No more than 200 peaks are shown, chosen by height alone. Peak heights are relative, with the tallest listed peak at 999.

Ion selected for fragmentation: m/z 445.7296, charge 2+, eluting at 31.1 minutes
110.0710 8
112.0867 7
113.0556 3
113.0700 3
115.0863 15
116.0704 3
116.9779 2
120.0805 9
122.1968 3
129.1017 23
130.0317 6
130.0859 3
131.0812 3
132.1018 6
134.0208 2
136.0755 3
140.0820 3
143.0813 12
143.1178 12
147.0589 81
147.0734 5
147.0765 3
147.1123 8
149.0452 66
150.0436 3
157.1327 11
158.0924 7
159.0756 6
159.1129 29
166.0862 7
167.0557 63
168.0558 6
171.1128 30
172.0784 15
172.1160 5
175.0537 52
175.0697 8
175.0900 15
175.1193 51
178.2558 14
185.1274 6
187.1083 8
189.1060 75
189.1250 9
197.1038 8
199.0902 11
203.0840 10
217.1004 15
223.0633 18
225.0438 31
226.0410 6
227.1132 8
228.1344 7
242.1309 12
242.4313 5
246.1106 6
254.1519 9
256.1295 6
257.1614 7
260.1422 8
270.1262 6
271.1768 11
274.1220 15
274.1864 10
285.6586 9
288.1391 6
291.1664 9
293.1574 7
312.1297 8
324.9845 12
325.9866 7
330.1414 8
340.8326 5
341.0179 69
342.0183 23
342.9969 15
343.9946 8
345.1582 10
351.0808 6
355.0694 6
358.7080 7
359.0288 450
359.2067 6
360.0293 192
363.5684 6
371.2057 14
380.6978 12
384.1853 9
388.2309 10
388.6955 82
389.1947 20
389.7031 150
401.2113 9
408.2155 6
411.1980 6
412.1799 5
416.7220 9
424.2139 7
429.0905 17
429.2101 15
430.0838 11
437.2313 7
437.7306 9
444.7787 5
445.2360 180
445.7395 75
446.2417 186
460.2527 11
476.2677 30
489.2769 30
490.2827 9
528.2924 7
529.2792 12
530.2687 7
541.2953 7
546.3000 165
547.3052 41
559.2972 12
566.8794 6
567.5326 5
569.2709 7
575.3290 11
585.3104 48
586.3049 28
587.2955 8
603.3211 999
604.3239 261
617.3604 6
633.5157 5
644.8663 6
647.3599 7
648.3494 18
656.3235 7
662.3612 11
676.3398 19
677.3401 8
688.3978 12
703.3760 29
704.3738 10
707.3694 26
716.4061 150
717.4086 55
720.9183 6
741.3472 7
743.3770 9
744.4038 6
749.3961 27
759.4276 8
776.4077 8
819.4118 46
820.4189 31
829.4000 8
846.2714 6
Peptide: ACIGGTNVR
Probability correct: 99%
Molecular formula: C35H63N13O12S | Monoisotopic mass: 889.4440 Da | Precursor error: +0.7 ppm | Share of listed intensity explained: 47% | Cleavages seen: 8 of 8 | Residues whose order the peaks leave open: none
Peak annotations: 175.1193 -> y1 +R, 274.1864 -> y2 +V, 388.2309 -> y3 +N, 489.2769 -> y4 +T, 546.3000 -> y5 +G, 603.3211 -> y6 +G, 716.4061 -> y7 +I, 358.7080 -> y7++, 819.4118 -> y8 +C, 175.0537 -> b2 +AC, 288.1391 -> b3 +I, 345.1582 -> b4 +G, 158.0924 -> y1-NH3, 257.1614 -> y2-NH3, 371.2057 -> y3-NH3, 528.2924 -> y5-H2O, 585.3104 -> y6-H2O, 293.1574 -> y6-H2O++, 270.1262 -> b3-H2O, 147.0589 -> a2, 260.1422 -> a3, 131.0812 -> GT-CO internal, 143.1178 -> IG-CO internal, 159.0756 -> GT internal, 171.1128 -> IG internal, 189.1060 -> CI-CO internal, 217.1004 -> CI internal, 228.1344 -> IGG internal, 274.1220 -> CIG internal, 330.1414 -> GGTN internal, 112.0867 -> immonium R-NH3, 172.1160 -> IG internal M+1, 359.2067 -> y7++ M+1, 490.2827 -> y4 M+1, 547.3052 -> y5 M+1, 604.3239 -> y6 M+1, 717.4086 -> y7 M+1, 820.4189 -> y8 M+1

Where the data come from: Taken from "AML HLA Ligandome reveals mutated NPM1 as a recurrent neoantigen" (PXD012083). Biological source: Homo sapiens. Experimental condition: clinical group: acute myeloid leukemia; extract: HLA-bound peptides (immunoprecipitation). Note that the peptides were measured with no protease digestion. Peptide fragmentation: HCD.